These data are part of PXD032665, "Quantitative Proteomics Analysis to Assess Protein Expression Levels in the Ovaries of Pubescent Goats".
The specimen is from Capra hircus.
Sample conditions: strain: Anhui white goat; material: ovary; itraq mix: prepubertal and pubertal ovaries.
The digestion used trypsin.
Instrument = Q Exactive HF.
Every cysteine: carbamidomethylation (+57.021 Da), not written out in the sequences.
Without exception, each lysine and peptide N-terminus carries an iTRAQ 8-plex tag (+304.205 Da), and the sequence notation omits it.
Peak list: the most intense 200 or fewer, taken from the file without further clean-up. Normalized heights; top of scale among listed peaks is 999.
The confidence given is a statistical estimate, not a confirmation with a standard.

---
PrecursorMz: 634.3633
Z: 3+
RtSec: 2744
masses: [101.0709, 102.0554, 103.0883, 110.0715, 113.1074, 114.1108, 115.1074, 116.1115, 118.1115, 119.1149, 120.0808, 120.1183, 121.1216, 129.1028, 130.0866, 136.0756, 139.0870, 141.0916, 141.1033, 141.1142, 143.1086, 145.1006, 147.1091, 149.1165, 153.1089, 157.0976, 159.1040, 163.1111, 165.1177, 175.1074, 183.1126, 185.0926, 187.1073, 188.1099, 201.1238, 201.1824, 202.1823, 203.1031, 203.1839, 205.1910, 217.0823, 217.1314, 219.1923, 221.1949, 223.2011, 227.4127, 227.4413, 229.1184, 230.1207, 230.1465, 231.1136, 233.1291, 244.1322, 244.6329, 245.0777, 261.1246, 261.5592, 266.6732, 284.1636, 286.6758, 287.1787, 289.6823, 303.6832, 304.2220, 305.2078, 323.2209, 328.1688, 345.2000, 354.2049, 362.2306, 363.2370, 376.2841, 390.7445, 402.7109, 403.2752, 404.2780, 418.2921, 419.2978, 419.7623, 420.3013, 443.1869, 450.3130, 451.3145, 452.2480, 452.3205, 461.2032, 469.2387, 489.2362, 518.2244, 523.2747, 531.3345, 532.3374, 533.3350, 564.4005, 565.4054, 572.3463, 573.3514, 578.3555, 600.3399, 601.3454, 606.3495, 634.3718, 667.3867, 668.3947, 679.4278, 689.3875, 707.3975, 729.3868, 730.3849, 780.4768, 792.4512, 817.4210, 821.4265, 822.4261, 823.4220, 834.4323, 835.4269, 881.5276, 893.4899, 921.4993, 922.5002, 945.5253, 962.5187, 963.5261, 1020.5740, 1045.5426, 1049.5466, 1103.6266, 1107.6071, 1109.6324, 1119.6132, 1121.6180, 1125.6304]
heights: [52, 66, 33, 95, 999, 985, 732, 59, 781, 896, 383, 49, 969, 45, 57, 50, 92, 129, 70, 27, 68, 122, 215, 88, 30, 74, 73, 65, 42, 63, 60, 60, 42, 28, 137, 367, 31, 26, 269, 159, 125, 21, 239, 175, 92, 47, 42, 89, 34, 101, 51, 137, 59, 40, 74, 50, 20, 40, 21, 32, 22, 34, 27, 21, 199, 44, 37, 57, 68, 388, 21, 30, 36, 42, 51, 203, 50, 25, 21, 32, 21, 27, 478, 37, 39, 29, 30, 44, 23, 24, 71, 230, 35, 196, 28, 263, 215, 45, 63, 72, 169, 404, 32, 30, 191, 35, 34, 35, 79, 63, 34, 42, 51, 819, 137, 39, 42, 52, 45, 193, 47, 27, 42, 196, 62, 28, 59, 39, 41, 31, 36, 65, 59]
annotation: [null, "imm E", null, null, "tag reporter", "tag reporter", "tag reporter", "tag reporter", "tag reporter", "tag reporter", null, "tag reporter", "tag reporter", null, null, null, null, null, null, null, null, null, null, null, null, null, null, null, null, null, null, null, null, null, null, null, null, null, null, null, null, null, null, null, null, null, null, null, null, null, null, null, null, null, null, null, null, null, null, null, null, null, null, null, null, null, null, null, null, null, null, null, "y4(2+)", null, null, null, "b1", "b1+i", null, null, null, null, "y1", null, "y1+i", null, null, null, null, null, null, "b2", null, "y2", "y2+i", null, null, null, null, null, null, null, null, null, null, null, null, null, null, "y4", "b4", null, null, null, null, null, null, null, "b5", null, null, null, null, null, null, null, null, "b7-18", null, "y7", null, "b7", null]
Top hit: LNLM[+15.9949]TEVSELK, probable
Modifications: oxidation on M4
Molecular formula: C69[13C]14H145N19[15N]2O26S
Calculated monoisotopic mass: 1900.0801 Da
Backbone bonds with an ion: 7 of 10
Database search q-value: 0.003
Neutral mass: 1900.068 Da
Residues the ladder does not order: L3-M4, E6-V7, S8-E9
Probably mixed in: GPFTDVVTTNLK, charge 3, m/z 634.03; its peaks: b3 606.3495, b4 707.3975, b5 822.4261, b6 921.4993